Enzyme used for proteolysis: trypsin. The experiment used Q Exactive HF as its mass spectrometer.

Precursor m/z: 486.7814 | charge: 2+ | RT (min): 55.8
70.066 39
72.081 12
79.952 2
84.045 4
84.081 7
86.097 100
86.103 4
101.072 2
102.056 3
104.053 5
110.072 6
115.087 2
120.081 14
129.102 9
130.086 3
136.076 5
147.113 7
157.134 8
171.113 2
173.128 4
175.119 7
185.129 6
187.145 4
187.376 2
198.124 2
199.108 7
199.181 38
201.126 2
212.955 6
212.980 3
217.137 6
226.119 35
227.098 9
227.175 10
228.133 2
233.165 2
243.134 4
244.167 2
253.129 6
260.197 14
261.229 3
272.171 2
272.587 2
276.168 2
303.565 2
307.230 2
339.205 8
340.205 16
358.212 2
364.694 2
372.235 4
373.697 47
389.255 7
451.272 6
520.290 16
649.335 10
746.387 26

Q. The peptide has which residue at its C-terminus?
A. R (arginine).

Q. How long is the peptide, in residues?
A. Residue count: 8.

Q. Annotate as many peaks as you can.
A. {"86.097": "Imm-L/I", "373.697": "y6++", "70.066": "Imm-P", "199.181": "a2", "746.387": "y6", "520.290": "y4", "227.175": "b2", "649.335": "y5", "175.119": "y1", "389.255": "y3", "104.053": "Imm-M", "84.045": "Imm-E-H2O", "102.056": "Imm-E", "364.694": "y6-H2O++", "276.168": "y2"}

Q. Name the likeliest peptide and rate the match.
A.
- LIPEMLTR | confident

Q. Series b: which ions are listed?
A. b2.

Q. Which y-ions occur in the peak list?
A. y1, y2, y3, y4, y5 and y6.

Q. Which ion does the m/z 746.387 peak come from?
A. The ion y6 accounts for m/z 746.387: the last 6 residues (PEMLTR), charge 1+.

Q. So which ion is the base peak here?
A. The peak at m/z 86.097 comes from Imm-L/I, that is, the immonium ion of leucine or isoleucine.